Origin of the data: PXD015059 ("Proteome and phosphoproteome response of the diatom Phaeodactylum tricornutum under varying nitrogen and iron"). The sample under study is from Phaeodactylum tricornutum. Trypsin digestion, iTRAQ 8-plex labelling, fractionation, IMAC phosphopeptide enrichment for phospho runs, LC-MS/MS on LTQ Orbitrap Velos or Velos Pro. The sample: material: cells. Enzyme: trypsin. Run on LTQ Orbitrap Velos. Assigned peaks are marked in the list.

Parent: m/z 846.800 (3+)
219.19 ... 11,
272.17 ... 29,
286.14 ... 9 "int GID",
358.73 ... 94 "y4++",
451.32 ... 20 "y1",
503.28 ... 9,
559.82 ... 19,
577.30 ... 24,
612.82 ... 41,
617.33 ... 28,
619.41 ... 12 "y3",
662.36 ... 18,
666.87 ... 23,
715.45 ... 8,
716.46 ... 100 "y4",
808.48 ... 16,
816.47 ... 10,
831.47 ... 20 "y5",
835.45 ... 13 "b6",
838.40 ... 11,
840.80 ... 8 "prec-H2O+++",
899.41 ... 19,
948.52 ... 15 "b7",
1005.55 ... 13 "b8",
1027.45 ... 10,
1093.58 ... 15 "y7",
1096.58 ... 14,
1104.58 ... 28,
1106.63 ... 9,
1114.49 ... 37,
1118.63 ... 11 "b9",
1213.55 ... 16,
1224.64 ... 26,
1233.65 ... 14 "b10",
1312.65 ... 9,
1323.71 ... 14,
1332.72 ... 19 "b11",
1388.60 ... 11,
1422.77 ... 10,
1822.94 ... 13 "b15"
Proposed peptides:
* [iTRAQ8plex]-SVESGALGIDVIDFDPPAK[iTRAQ8plex] (confidence 0.99)
Modifications: an iTRAQ 8-plex tag on the N-terminus and an iTRAQ 8-plex tag on K19
Calculated monoisotopic mass: 2537.3838 Da
Share of listed intensity explained: 46%
Bonds covered: 11 of 18
From protein: EF-hand domain-containing protein (PHATRDRAFT_48291, B7G6M4)
Organism: Phaeodactylum tricornutum